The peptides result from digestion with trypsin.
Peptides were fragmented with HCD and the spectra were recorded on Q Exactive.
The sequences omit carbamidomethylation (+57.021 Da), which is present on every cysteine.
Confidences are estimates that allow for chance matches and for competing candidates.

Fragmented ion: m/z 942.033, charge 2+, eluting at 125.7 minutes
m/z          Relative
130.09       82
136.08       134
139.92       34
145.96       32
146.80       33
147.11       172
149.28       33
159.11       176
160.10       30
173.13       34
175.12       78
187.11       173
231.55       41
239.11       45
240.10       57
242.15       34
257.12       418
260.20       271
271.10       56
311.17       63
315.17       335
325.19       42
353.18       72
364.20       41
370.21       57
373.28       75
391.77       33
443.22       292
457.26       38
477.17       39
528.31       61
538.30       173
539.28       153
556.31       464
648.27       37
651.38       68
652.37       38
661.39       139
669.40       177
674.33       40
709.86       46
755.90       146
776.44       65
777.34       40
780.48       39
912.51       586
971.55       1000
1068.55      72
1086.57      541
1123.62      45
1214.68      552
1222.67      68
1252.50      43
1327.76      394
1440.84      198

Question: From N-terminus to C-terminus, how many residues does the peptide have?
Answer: Number of residues: 17.

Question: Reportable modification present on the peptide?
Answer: Modifications to report: none.

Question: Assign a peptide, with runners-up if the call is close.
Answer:
1) SVQQLLKDPNVSNSLIK - high

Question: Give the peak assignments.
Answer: 971.55 = y9 | 912.51 = b8 | 1214.68 = y11 | 1086.57 = y10 | 556.31 = b5 | 257.12 = QQ internal | 1327.76 = y12 | 315.17 = b3 | 443.22 = b4 | 260.20 = y2 | 1440.84 = y13 | 669.40 = b6 | 159.11 = a2 | 187.11 = b2 | 538.30 = b5-H2O | 147.11 = y1 | 539.28 = b5-NH3 | 755.90 = b14++ | 661.39 = y6 | 130.09 = y1-NH3 | 373.28 = y3 | 1222.67 = b11 | 651.38 = b6-H2O | 776.44 = y14-NH3++ | 311.17 = PNV internal | 370.21 = QQL internal | 1123.62 = b10 | 652.37 = b6-NH3 | 242.15 = QL internal